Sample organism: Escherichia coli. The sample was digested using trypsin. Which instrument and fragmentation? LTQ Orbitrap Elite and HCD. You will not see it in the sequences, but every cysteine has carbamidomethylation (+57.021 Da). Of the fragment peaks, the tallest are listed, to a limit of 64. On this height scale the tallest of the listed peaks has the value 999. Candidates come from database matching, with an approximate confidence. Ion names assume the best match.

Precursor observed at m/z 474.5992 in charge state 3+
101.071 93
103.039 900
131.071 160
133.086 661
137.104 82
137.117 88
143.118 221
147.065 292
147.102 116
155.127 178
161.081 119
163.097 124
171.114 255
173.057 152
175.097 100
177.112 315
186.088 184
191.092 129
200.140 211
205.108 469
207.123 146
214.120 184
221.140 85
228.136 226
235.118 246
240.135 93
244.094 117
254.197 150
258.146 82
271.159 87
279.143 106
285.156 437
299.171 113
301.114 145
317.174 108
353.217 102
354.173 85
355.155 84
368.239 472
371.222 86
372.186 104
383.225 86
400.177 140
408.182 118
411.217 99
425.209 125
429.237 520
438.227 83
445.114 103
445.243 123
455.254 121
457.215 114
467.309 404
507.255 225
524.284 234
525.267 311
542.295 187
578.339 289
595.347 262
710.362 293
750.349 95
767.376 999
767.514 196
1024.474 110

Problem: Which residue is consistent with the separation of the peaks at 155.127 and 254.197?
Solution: It works out to 99.070, which fits valine (V) (residue mass 99.068).

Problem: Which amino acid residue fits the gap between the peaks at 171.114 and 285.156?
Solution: Here the gap is 114.042, a match for asparagine (N) with its residue mass of 114.043.

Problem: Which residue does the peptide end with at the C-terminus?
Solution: Residue: lysine (K).

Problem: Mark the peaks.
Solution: 368.24 (y3); 285.16 (b3); 467.31 (y4); 525.27 (b6-NH3); 578.34 (y5-NH3); 171.11 (b2); 524.28 (b6-H2O); 143.12 (a2); 542.30 (b6); 155.13 (y1); 254.20 (y2); 301.11 (GDQ internal); 400.18 (GDQV internal); 455.25 (b5); 299.17 (ANL internal); 372.19 (NLGS internal); 101.07 (immonium Q); 240.14 (LGS-H2O internal); 137.12 (y1-H2O); 438.23 (b5-NH3); 258.15 (LGS internal)

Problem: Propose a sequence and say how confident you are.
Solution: VANLGSLGDQVNVK(+8) 99%